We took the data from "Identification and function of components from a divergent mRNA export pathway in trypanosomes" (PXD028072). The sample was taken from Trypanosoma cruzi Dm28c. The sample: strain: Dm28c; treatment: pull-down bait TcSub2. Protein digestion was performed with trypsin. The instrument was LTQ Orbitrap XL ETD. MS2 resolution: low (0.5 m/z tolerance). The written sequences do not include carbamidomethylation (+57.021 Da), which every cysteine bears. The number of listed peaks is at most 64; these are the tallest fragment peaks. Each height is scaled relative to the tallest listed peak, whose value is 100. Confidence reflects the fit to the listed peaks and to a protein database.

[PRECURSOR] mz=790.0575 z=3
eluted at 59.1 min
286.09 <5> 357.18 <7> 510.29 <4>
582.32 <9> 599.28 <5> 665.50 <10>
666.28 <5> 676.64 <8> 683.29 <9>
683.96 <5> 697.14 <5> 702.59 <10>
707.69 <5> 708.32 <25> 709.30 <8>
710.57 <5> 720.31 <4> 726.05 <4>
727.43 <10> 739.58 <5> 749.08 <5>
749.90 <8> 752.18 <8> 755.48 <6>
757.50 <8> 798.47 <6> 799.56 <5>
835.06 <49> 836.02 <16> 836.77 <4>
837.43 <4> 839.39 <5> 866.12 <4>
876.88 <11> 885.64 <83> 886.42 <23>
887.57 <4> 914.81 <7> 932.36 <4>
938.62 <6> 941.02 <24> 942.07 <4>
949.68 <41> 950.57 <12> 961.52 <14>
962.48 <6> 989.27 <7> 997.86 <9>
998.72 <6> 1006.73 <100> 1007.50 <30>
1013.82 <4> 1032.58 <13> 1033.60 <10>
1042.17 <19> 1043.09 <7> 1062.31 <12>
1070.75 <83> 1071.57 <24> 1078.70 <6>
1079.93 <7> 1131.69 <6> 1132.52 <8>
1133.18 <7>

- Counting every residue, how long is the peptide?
  It has 23 residues.

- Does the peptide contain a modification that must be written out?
  No, there is none to report.

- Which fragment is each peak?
  286.09: b3 | 357.18: b4 | 582.32: b6-17 | 599.28: b6 | 683.29: y13^2 or b7-17 | 727.43: y7 | 798.47: y8 | 835.06: y16^2 | 839.39: b9-17 | 885.64: y17^2 | 949.68: y18^2 | 961.52: y9 | 962.48: y9 13C | 1006.73: y19^2 | 1032.58: y10 | 1033.60: y10 13C | 1042.17: y20^2 | 1070.75: y21^2 | 1131.69: y11

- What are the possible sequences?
  DLGANQTVGFAYVAYATHEAAAK, firm

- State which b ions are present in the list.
  b3, b4 and b6.

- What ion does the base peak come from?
  The identity of the m/z 1006.73 peak is y19^2: the last 19 residues (NQTVGFAYVAYATHEAAAK), charge 2+.